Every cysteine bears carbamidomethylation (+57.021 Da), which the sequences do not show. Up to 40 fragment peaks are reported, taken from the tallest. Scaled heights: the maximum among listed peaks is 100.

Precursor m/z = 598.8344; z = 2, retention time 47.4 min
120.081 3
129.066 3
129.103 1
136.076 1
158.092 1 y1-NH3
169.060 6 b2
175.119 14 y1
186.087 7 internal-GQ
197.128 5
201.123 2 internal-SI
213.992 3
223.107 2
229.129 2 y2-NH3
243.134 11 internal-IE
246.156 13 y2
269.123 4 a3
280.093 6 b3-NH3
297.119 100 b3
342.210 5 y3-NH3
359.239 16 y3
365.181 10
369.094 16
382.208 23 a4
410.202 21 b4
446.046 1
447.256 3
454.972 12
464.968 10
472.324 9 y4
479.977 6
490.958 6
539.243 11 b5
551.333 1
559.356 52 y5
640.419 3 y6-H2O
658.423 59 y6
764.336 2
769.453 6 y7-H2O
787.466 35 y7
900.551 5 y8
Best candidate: [Gln->pyro-Glu]-QGQIEVSILAR, probability 99%
Cleavages seen: 9 of 10; Residues whose order the peaks leave open: Q1-G2

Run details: Origin (species): Homo sapiens. Digested with trypsin. Tandem mass spectra were obtained by HCD.